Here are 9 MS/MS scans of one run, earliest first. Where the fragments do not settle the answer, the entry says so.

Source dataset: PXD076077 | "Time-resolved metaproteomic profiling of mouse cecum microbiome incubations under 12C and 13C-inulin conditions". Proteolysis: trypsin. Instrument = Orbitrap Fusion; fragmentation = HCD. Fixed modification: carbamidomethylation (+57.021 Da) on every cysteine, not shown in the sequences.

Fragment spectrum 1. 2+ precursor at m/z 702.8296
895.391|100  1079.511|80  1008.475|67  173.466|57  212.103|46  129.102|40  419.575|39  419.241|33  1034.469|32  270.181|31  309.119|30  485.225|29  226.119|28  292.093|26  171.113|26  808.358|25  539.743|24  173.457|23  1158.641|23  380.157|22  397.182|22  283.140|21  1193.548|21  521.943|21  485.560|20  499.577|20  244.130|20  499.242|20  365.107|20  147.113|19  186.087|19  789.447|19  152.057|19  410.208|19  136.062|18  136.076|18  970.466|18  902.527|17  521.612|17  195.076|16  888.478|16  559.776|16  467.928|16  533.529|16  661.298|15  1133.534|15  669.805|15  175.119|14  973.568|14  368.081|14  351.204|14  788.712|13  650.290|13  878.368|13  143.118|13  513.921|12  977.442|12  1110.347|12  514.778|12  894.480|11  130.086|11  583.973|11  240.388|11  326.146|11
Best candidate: NPNAISNEEFNR [98%]
Theoretical neutral mass: 1403.6430 Da
Matched intensity: 33%
Cleavages seen: 6 of 11
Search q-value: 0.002
Marked peaks:
895.391|100[y7+]  1079.511|80[y9+]  1008.475|67[y8+]  173.466|57[unknown]  212.103|46[b2+]  129.102|40[unknown]  419.575|39[unknown]  419.241|33[unknown]  1034.469|32[unknown]  270.181|31[unknown]  309.119|30[b3-NH3+]  485.225|29[unknown]  226.119|28[unknown]  292.093|26[unknown]  171.113|26[unknown]  808.358|25[y6+]  539.743|24[unknown]  173.457|23[unknown]  1158.641|23[unknown]  380.157|22[b4-NH3+]  397.182|22[b4+]  283.140|21[internal PNA]  1193.548|21[y10+]  521.943|21[unknown]  485.560|20[unknown]  499.577|20[unknown]  244.130|20[unknown]  499.242|20[unknown]  365.107|20[unknown]  147.113|19[unknown]  186.087|19[unknown]  789.447|19[unknown]  152.057|19[unknown]  410.208|19[unknown]  136.062|18[unknown]  136.076|18[unknown]  970.466|18[unknown]  902.527|17[unknown]  521.612|17[unknown]  195.076|16[b2-NH3+]  888.478|16[unknown]  559.776|16[unknown]  467.928|16[unknown]  533.529|16[unknown]  661.298|15[unknown]  1133.534|15[unknown]  669.805|15[unknown]  175.119|14[y1+]  973.568|14[unknown]  368.081|14[unknown]  351.204|14[unknown]  788.712|13[unknown]  650.290|13[unknown]  878.368|13[y7-NH3+]  143.118|13[unknown]  513.921|12[unknown]  977.442|12[unknown]  1110.347|12[unknown]  514.778|12[unknown]  894.480|11[unknown]  130.086|11[unknown]  583.973|11[unknown]  240.388|11[unknown]  326.146|11[b3+]

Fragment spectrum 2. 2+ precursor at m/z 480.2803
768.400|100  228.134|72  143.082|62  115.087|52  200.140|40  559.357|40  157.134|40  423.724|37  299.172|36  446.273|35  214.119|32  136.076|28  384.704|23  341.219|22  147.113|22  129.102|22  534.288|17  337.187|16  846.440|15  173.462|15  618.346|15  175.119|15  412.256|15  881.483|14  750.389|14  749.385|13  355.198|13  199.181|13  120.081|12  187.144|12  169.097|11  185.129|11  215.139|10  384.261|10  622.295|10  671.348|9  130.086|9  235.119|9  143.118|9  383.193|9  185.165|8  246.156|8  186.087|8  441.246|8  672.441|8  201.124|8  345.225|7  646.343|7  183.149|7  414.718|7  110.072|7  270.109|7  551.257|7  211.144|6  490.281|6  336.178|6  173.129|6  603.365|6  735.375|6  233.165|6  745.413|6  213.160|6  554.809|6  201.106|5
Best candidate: EGTILTVAR [90%]
Theoretical neutral mass: 958.5447 Da
Matched intensity: 12%
Cleavages seen: 6 of 8
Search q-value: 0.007
Marked peaks:
768.400|100[unknown]  228.134|72[unknown]  143.082|62[unknown]  115.087|52[unknown]  200.140|40[unknown]  559.357|40[y5+]  157.134|40[unknown]  423.724|37[unknown]  299.172|36[unknown]  446.273|35[y4+]  214.119|32[unknown]  136.076|28[unknown]  384.704|23[unknown]  341.219|22[unknown]  147.113|22[unknown]  129.102|22[unknown]  534.288|17[unknown]  337.187|16[unknown]  846.440|15[unknown]  173.462|15[unknown]  618.346|15[unknown]  175.119|15[y1+]  412.256|15[unknown]  881.483|14[unknown]  750.389|14[unknown]  749.385|13[unknown]  355.198|13[unknown]  199.181|13[unknown]  120.081|12[unknown]  187.144|12[unknown]  169.097|11[unknown]  185.129|11[unknown]  215.139|10[unknown]  384.261|10[unknown]  622.295|10[unknown]  671.348|9[unknown]  130.086|9[unknown]  235.119|9[unknown]  143.118|9[unknown]  383.193|9[b4-H2O+]  185.165|8[unknown]  246.156|8[y2+]  186.087|8[unknown]  441.246|8[unknown]  672.441|8[y6+]  201.124|8[unknown]  345.225|7[y3+]  646.343|7[unknown]  183.149|7[unknown]  414.718|7[unknown]  110.072|7[unknown]  270.109|7[b3-H2O+]  551.257|7[unknown]  211.144|6[unknown]  490.281|6[unknown]  336.178|6[unknown]  173.129|6[unknown]  603.365|6[unknown]  735.375|6[unknown]  233.165|6[unknown]  745.413|6[unknown]  213.160|6[unknown]  554.809|6[unknown]  201.106|5[unknown]
Further peaks fit a co-eluting peptide: AAAINIIPHSTGAAK (3+, m/z 478.94): 143.082 b2+, 147.113 y1+, 214.119 b3+, 441.246 b5+, 534.288 y6+, 671.348 y7+, 768.400 y8+, 881.483 y9+

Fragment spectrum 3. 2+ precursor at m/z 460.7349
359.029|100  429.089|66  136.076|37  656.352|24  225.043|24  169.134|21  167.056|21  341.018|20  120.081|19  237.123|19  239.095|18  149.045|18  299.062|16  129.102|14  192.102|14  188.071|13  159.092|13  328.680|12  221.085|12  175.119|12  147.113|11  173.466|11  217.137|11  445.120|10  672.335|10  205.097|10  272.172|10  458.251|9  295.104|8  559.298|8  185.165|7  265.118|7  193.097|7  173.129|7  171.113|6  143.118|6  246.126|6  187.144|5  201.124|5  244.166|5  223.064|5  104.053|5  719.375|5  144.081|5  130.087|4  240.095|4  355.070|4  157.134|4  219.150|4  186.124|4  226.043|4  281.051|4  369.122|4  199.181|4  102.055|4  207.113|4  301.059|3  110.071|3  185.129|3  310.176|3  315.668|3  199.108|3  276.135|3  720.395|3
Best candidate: YTPTWPR [70%]
Marked peaks:
359.029|100[unknown]  429.089|66[unknown]  136.076|37[imm. Y]  656.352|24[y5+]  225.043|24[unknown]  169.134|21[unknown]  167.056|21[unknown]  341.018|20[unknown]  120.081|19[unknown]  237.123|19[a2+]  239.095|18[unknown]  149.045|18[unknown]  299.062|16[unknown]  129.102|14[unknown]  192.102|14[unknown]  188.071|13[unknown]  159.092|13[imm. W]  328.680|12[y5++]  221.085|12[unknown]  175.119|12[y1+]  147.113|11[unknown]  173.466|11[unknown]  217.137|11[unknown]  445.120|10[unknown]  672.335|10[unknown]  205.097|10[unknown]  272.172|10[y2+]  458.251|9[y3+]  295.104|8[unknown]  559.298|8[y4+]  185.165|7[unknown]  265.118|7[b2+]  193.097|7[unknown]  173.129|7[unknown]  171.113|6[unknown]  143.118|6[unknown]  246.126|6[unknown]  187.144|5[unknown]  201.124|5[unknown]  244.166|5[unknown]  223.064|5[unknown]  104.053|5[unknown]  719.375|5[unknown]  144.081|5[unknown]  130.087|4[unknown]  240.095|4[unknown]  355.070|4[unknown]  157.134|4[unknown]  219.150|4[unknown]  186.124|4[unknown]  226.043|4[unknown]  281.051|4[unknown]  369.122|4[unknown]  199.181|4[unknown]  102.055|4[unknown]  207.113|4[unknown]  301.059|3[unknown]  110.071|3[unknown]  185.129|3[unknown]  310.176|3[unknown]  315.668|3[unknown]  199.108|3[unknown]  276.135|3[unknown]  720.395|3[unknown]

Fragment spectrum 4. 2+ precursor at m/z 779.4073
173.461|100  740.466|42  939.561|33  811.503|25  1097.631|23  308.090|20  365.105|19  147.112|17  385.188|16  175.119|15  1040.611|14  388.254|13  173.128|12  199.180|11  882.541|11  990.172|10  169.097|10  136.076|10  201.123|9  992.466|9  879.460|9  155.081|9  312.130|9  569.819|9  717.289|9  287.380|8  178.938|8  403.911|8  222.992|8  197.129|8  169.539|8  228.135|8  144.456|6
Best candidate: none found

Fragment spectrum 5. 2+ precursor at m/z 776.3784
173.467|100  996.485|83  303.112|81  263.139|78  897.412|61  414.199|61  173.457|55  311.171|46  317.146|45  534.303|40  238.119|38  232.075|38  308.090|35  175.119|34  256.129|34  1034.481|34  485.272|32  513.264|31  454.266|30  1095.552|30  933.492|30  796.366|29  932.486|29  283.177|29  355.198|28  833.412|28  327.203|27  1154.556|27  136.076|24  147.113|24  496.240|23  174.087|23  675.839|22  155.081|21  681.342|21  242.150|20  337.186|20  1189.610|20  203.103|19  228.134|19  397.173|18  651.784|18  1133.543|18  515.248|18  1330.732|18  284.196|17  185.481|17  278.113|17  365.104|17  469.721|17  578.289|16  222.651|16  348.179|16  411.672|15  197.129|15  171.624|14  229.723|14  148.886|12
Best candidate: unidentified

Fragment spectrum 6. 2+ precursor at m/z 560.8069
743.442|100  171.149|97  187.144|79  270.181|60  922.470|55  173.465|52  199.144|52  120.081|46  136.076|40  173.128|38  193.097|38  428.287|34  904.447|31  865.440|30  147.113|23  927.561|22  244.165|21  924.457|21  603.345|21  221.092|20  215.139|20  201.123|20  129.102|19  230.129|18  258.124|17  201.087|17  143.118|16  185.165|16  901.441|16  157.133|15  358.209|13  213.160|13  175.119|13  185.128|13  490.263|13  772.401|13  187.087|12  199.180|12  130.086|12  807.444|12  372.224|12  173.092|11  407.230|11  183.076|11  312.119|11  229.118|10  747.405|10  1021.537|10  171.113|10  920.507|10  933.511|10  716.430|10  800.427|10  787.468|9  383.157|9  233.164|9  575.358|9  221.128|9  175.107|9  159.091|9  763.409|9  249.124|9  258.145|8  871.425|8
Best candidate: VVDTMFPIAK [95%]
Theoretical neutral mass: 1119.5998 Da
Matched intensity: 28%
Cleavages seen: 6 of 9
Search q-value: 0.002
Marked peaks:
743.442|100[unknown]  171.149|97[a2+]  187.144|79[unknown]  270.181|60[unknown]  922.470|55[y8+]  173.465|52[unknown]  199.144|52[b2+]  120.081|46[imm. F]  136.076|40[unknown]  173.128|38[unknown]  193.097|38[unknown]  428.287|34[y4+]  904.447|31[unknown]  865.440|30[unknown]  147.113|23[y1+]  927.561|22[unknown]  244.165|21[unknown]  924.457|21[unknown]  603.345|21[unknown]  221.092|20[unknown]  215.139|20[unknown]  201.123|20[y2-NH3+]  129.102|19[y1-H2O+]  230.129|18[unknown]  258.124|17[unknown]  201.087|17[unknown]  143.118|16[unknown]  185.165|16[unknown]  901.441|16[unknown]  157.133|15[unknown]  358.209|13[unknown]  213.160|13[unknown]  175.119|13[unknown]  185.128|13[unknown]  490.263|13[unknown]  772.401|13[unknown]  187.087|12[unknown]  199.180|12[unknown]  130.086|12[y1-NH3+]  807.444|12[y7+]  372.224|12[unknown]  173.092|11[unknown]  407.230|11[unknown]  183.076|11[unknown]  312.119|11[unknown]  229.118|10[unknown]  747.405|10[unknown]  1021.537|10[y9+]  171.113|10[unknown]  920.507|10[unknown]  933.511|10[unknown]  716.430|10[unknown]  800.427|10[unknown]  787.468|9[unknown]  383.157|9[unknown]  233.164|9[unknown]  575.358|9[y5+]  221.128|9[unknown]  175.107|9[unknown]  159.091|9[unknown]  763.409|9[unknown]  249.124|9[unknown]  258.145|8[unknown]  871.425|8[unknown]

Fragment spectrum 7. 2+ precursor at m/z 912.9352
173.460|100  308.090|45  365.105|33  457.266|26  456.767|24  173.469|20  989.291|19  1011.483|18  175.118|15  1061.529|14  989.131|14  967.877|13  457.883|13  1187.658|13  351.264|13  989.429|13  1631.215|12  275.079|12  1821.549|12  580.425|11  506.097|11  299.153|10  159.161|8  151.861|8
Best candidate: no peptide assigned

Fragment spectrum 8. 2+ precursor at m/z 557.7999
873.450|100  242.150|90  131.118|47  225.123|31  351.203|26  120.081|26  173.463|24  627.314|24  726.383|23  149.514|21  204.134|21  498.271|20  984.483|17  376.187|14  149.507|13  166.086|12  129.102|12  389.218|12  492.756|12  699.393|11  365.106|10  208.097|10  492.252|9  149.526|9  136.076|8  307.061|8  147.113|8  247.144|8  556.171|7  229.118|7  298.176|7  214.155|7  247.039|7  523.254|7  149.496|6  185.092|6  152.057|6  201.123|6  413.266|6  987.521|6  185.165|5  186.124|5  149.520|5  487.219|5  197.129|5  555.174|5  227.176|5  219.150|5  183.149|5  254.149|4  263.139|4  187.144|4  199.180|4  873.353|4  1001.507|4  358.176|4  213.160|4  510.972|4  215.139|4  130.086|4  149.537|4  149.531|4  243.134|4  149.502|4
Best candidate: LQFVEFFGK [99%]
Theoretical neutral mass: 1113.5859 Da
Matched intensity: 60%
Cleavages seen: 8 of 8
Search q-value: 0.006
Marked peaks:
873.450|100[y7+]  242.150|90[b2+]  131.118|47[unknown]  225.123|31[b2-NH3+]  351.203|26[y3+]  120.081|26[imm. F]  173.463|24[unknown]  627.314|24[y5+]  726.383|23[y6+]  149.514|21[unknown]  204.134|21[y2+]  498.271|20[y4+]  984.483|17[y8-NH3+]  376.187|14[internal FVE]  149.507|13[unknown]  166.086|12[unknown]  129.102|12[y1-H2O+]  389.218|12[b3+]  492.756|12[unknown]  699.393|11[unknown]  365.106|10[unknown]  208.097|10[unknown]  492.252|9[y8-H2O++]  149.526|9[unknown]  136.076|8[unknown]  307.061|8[unknown]  147.113|8[y1+]  247.144|8[internal FV]  556.171|7[unknown]  229.118|7[internal VE]  298.176|7[unknown]  214.155|7[a2+]  247.039|7[unknown]  523.254|7[internal FVEF]  149.496|6[unknown]  185.092|6[unknown]  152.057|6[unknown]  201.123|6[internal VE-CO]  413.266|6[unknown]  987.521|6[unknown]  185.165|5[unknown]  186.124|5[y2-H2O+]  149.520|5[unknown]  487.219|5[unknown]  197.129|5[unknown]  555.174|5[unknown]  227.176|5[unknown]  219.150|5[internal FV-CO]  183.149|5[unknown]  254.149|4[unknown]  263.139|4[unknown]  187.144|4[unknown]  199.180|4[unknown]  873.353|4[unknown]  1001.507|4[y8+]  358.176|4[internal FVE-H2O]  213.160|4[unknown]  510.972|4[unknown]  215.139|4[unknown]  130.086|4[y1-NH3+]  149.537|4[unknown]  149.531|4[unknown]  243.134|4[unknown]  149.502|4[unknown]

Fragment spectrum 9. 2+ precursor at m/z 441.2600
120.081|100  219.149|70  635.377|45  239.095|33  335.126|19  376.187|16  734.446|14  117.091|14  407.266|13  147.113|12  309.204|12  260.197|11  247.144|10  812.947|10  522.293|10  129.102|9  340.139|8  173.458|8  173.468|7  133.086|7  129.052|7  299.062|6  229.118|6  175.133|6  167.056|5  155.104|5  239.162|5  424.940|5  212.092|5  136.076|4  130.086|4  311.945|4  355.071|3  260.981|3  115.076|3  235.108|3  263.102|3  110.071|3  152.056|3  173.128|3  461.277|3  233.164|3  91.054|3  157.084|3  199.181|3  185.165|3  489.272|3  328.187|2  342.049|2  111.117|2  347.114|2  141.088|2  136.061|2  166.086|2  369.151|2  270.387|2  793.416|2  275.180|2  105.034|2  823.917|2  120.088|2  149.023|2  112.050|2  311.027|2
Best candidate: FVLDFLK [50%]; else FVIDFIK [50%]
These differ only by I and L, which have the same mass.
Marked peaks, taking the likeliest candidate:
120.081|100[imm. F]  219.149|70[a2+]  635.377|45[y5+]  239.095|33[unknown]  335.126|19[unknown]  376.187|16[internal LDF]  734.446|14[y6+]  117.091|14[unknown]  407.266|13[y3+]  147.113|12[y1+]  309.204|12[unknown]  260.197|11[y2+]  247.144|10[b2+]  812.947|10[unknown]  522.293|10[y4+]  129.102|9[y1-H2O+]  340.139|8[unknown]  173.458|8[unknown]  173.468|7[unknown]  133.086|7[unknown]  129.052|7[unknown]  299.062|6[unknown]  229.118|6[internal LD]  175.133|6[unknown]  167.056|5[unknown]  155.104|5[unknown]  239.162|5[unknown]  424.940|5[unknown]  212.092|5[unknown]  136.076|4[unknown]  130.086|4[y1-NH3+]  311.945|4[unknown]  355.071|3[unknown]  260.981|3[unknown]  115.076|3[unknown]  235.108|3[internal DF-CO]  263.102|3[internal DF]  110.071|3[unknown]  152.056|3[unknown]  173.128|3[unknown]  461.277|3[unknown]  233.164|3[unknown]  91.054|3[unknown]  157.084|3[unknown]  199.181|3[unknown]  185.165|3[unknown]  489.272|3[internal LDFL]  328.187|2[internal VLD]  342.049|2[unknown]  111.117|2[unknown]  347.114|2[unknown]  141.088|2[unknown]  136.061|2[unknown]  166.086|2[unknown]  369.151|2[unknown]  270.387|2[unknown]  793.416|2[unknown]  275.180|2[unknown]  105.034|2[unknown]  823.917|2[unknown]  120.088|2[unknown]  149.023|2[unknown]  112.050|2[unknown]  311.027|2[unknown]